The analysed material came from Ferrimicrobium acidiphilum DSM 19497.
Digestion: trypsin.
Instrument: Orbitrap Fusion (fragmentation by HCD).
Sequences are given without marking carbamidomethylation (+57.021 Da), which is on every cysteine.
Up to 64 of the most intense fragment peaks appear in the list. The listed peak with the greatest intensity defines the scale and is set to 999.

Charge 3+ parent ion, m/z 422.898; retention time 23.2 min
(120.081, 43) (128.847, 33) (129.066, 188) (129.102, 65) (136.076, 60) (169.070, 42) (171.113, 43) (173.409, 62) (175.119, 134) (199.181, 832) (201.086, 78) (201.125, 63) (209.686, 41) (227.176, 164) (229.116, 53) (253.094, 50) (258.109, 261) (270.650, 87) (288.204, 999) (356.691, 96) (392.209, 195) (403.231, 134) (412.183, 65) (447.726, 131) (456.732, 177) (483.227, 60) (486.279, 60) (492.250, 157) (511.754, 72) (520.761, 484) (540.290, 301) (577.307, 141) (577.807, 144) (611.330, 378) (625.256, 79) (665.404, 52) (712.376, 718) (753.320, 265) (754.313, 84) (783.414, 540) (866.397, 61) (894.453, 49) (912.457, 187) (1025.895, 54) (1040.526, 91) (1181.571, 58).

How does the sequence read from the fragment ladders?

The precursor, m/z 422.898 with charge state 3+, has neutral mass 1265.672 Da.

y ions: C-terminus first, starting mass water plus a proton (19.018):
y1 175.119: +156.101 = R
y2 288.204: +113.085 = L/I
y3 403.231: +115.027 = D
y4 540.290: +137.059 = H
y5 611.330: +71.040 = A
y6 712.376: +101.046 = T
y7 783.414: +71.038 = A
y8 912.457: +129.043 = E
End of the y ladder to MH+: 354.22 = an open gap

These singly charged ions give only part of the sequence: <354.22>EATAHDLR. L = Leu or Ile.

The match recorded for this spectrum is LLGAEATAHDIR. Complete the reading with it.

354.22 Da is LLGA, whose residues add up to 354.227.
Whole peptide: calculated 1265.673 Da, measured 1265.672.

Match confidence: 0.99
Matched peaks: int(GA) 129.07, int(LG) 171.11, y1+ 175.12, a2+ 199.18, int(AE) 201.09, b2+ 227.18, int(HD) 253.09, int(GAE) 258.11, y4++ 270.65, y2+ 288.20, y6++ 356.69, y7++ 392.21, y3+ 403.23, y8-H2O++ 447.73, y8++ 456.73, y9++ 492.25, y10-H2O++ 511.75, y10++ 520.76, y4+ 540.29, y11++ 577.31, y11++ iso1 577.81, y5+ 611.33, y6+ 712.38, y7+ 783.41, y8-H2O+ 894.45, y8+ 912.46